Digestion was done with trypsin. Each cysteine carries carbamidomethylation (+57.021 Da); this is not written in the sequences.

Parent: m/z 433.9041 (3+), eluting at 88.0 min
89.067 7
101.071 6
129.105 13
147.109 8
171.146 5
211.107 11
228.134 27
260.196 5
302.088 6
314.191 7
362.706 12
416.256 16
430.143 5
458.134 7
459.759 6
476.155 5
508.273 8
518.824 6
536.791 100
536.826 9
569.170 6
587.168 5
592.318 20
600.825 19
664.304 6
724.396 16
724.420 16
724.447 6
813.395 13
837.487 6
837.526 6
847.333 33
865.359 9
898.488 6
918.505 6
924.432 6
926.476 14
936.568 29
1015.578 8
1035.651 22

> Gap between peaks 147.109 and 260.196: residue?
The interval measures 113.087 and matches leucine or isoleucine (L/I), residue mass 113.084.

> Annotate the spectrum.
147.109 y1+ +K; 260.196 y2+ +I; 918.505 y9+; 459.759 y9++; 1015.578 y10+ +P; 508.273 y10++; 536.791 y11++ +G; 600.825 y12++ +Q; 228.134 b2+ +VQ; 129.105 y1-H2O+; 592.318 y12-NH3++; 211.107 b2-NH3+; 101.071 Q immonium

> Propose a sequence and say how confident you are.
VQGPGSGRETAIK
Assignment confidence: 99%